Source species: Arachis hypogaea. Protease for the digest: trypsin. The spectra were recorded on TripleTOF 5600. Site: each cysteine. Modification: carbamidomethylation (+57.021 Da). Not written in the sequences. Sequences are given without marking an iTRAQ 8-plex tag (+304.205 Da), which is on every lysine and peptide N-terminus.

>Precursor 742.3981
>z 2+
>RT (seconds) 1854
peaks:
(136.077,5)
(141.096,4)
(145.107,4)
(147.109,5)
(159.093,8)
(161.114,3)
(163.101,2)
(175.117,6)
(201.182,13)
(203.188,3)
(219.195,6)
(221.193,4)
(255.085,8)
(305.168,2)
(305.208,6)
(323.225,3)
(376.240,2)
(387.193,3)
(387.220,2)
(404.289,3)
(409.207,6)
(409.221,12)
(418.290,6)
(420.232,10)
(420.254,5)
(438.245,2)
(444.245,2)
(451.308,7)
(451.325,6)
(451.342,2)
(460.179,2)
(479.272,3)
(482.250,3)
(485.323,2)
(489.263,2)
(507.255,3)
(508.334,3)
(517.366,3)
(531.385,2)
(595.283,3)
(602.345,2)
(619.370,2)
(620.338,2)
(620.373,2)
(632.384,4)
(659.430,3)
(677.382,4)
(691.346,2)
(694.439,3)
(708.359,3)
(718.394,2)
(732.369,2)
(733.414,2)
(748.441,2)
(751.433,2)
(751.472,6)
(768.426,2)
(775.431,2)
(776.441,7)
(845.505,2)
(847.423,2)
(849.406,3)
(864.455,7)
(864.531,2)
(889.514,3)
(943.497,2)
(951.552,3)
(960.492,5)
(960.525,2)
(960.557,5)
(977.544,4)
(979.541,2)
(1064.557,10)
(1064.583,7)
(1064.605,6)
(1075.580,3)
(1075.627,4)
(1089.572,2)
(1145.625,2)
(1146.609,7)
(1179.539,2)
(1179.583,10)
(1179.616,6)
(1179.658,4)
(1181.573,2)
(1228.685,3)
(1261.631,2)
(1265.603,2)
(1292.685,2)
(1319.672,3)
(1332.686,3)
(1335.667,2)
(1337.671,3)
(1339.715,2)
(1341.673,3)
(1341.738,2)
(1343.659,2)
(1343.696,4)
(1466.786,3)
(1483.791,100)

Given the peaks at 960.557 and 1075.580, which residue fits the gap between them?
That is a gap of 115.023, so it matches asparagine (N) with deamidation (residue mass 115.027).

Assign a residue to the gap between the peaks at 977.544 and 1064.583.
The spacing comes out at 87.039. That corresponds to serine (S), residue mass 87.032.

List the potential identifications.
DSLGVIAN(+0.98)SFR (firm, 99%)

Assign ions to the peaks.
175.117 = y1+, 305.208 = whole tag, 409.221 = y3+, 420.232 = b1+, 479.272 = a2+, 489.263 = b2-H2O+, 595.283 = y5+, 602.345 = b3-H2O+, 677.382 = b4+, 691.346 = y6-NH3+, 708.359 = y6+, 733.414 = precursor-H2O++, 748.441 = a5+, 776.441 = b5+, 847.423 = y8-NH3+, 864.455 = y8+, 889.514 = b6+, 960.525 = y9-NH3+, 960.557 = b7+, 977.544 = y9+, 1064.583 = y10+, 1075.580 = b8+, 1292.685 = b10-NH3+, 1483.791 = precursor+

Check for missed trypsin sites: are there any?
No missed sites.

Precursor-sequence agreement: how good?
The calculated m/z comes out at 742.4065, for an error of -11.4 ppm.